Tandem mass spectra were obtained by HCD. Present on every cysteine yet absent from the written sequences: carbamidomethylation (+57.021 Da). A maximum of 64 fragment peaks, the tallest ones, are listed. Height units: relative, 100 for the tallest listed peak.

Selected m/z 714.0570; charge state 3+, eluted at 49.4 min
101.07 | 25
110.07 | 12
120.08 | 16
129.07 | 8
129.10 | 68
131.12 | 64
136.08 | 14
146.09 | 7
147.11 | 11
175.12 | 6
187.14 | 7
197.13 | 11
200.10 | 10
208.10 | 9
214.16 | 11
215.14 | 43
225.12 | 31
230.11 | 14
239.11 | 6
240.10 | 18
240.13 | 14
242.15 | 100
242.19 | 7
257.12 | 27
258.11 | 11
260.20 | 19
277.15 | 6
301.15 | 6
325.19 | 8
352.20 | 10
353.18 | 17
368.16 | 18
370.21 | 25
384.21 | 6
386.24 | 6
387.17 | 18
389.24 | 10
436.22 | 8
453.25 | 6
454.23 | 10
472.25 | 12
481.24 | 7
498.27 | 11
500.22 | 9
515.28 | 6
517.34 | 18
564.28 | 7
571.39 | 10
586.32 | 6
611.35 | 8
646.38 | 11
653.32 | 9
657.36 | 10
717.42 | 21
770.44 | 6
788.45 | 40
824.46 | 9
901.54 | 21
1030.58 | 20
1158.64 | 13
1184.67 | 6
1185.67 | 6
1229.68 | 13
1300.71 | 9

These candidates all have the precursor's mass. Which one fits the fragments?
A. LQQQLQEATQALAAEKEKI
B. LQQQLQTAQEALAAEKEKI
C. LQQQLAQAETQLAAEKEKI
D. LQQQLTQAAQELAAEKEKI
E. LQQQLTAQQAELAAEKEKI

LQQQLTQAAQELAAEKEKI (D).

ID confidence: 99%
Labelled peaks: {"101.07": "immonium Q", "187.14": "int. LT-CO", "197.13": "int. LT-H2O", "200.10": "int. QA", "214.16": "a2+", "215.14": "int. LT", "225.12": "b2-NH3+", "230.11": "int. TQ", "240.10": "int. QE-H2O", "242.15": "b2+", "242.19": "y2-H2O+", "257.12": "int. QQ", "258.11": "int. QE", "260.20": "y2+", "301.15": "int. TQA", "352.20": "b3-H2O+", "353.18": "b3-NH3+", "370.21": "b3+", "386.24": "int. KEK", "389.24": "y3+", "481.24": "b4-NH3+", "498.27": "b4+", "515.28": "int. EKEK", "517.34": "y4+", "611.35": "b5+", "646.38": "y5+", "717.42": "y6+", "770.44": "y7-H2O+", "788.45": "y7+", "901.54": "y8+", "1030.58": "y9+", "1158.64": "y10+", "1229.68": "y11+", "1300.71": "y12+"}